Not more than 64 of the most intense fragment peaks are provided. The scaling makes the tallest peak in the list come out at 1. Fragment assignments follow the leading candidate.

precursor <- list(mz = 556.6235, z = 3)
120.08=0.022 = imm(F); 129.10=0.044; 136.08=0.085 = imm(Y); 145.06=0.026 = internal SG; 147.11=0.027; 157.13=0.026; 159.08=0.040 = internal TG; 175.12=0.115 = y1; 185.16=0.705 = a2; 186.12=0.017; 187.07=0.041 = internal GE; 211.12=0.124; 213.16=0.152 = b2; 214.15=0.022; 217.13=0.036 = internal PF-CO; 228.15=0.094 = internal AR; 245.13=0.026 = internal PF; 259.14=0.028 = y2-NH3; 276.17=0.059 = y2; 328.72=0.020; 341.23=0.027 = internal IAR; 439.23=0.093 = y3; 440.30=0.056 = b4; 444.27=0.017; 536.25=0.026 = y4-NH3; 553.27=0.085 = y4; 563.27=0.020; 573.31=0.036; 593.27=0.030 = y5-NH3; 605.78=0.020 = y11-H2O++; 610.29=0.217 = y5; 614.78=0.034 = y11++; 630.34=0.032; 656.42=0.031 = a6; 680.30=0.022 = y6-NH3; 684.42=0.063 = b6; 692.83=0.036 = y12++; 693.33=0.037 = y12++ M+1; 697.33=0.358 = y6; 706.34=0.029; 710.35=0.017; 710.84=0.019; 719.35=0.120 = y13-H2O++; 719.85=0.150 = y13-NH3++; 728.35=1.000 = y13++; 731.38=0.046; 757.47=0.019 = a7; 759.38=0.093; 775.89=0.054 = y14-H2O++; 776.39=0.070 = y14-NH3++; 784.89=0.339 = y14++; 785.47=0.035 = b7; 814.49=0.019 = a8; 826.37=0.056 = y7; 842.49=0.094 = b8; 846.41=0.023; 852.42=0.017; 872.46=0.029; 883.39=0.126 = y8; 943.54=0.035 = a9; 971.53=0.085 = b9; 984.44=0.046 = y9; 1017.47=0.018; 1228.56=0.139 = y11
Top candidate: VIARPFTGESGNYTR
Estimated confidence: 0.99
Modified residues: none
Monoisotopic mass: 1666.8427 Da
Mass error: +3.6 ppm
Intensity explained: 88%
Cleavages seen: 13 of 14
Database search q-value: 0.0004
Source protein: Phosphopentomutase (deoB, L7VUR1)
Protein positions: 196-210
Organism: Thermoclostridium stercorarium
Precursor neutral mass: 1666.849 Da
Stretches of unproven order: P5-F6

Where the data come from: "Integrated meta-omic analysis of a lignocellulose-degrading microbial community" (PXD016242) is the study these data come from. Experimental condition: organism: SEM1b microbial consortium (Ruminiclostridium thermocellum, Coprothermobacter proteolyticus, Methanothermobacter thermautotrophicus and others); material: cells from culture; medium: spruce cellulose medium; time: 38 h. Digestion of the proteins employed trypsin. Tandem mass spectra were obtained on Q Exactive by means of HCD fragmentation.